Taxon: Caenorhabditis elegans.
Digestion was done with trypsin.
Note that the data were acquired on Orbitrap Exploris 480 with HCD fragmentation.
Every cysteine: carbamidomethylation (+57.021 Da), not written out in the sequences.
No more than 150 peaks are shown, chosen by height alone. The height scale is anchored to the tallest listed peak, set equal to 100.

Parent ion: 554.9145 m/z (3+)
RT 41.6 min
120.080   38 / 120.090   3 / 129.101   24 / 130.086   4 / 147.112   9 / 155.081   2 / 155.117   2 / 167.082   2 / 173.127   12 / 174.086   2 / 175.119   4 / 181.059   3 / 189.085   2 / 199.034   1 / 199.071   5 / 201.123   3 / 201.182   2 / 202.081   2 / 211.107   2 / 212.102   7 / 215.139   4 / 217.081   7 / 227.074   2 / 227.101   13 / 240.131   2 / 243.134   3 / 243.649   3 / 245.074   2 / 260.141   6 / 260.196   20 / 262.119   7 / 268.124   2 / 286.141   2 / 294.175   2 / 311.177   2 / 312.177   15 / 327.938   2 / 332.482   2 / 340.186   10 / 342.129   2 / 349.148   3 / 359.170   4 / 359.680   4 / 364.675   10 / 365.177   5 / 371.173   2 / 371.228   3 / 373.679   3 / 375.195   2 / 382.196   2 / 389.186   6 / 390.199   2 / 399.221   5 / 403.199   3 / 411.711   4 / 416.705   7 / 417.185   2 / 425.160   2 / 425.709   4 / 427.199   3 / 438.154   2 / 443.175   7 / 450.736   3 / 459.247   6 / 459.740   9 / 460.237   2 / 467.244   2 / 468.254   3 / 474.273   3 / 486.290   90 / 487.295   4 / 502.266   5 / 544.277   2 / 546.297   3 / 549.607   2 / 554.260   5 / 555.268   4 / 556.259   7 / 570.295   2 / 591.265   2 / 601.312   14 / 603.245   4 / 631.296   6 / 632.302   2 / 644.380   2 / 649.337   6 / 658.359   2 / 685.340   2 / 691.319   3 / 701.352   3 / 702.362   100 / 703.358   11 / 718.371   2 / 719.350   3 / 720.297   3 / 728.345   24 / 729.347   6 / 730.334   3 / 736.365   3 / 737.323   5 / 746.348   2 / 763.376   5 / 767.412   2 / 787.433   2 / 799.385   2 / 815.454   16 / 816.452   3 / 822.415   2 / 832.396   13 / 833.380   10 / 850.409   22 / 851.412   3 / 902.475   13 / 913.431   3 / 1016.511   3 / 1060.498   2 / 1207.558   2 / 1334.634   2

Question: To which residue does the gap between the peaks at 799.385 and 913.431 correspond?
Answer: For a gap of 114.046, the match is asparagine (N), with residue mass 114.043.

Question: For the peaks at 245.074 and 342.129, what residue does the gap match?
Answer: The spacing comes out at 97.055. That corresponds to proline (P), residue mass 97.053.

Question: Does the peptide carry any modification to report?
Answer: No, none to report.

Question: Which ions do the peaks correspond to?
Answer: 175.119 (y1 +R), 312.177 (y2 +H), 427.199 (y3 +D), 631.296 (y5 +GF), 728.345 (y6 +P), 364.675 (y6++), 799.385 (y7 +A), 913.431 (y8 +N), 1060.498 (y9 +F), 1207.558 (y10 +F), 245.074 (b2 +ED), 342.129 (b3 +P), 603.245 (b5 +NF), 556.259 (y4-H2O), 438.154 (b4-H2O), 217.081 (a2), 120.080 (imm. F), 365.177 (y6++ M+1), 632.302 (y5 M+1), 729.347 (y6 M+1)

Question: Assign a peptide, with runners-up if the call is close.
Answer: EDPNFFNAPGFDHR
Probability: 99%

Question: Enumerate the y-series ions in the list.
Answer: y1, y2, y3, y5, y6, y7, y8, y9 and y10.

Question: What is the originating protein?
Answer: Beta-catenin-like protein hmp-2 (hmp-2, O44326), residues 108 to 121.

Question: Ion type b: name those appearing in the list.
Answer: b2, b3 and b5.

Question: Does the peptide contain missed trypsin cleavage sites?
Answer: The peptide contains none.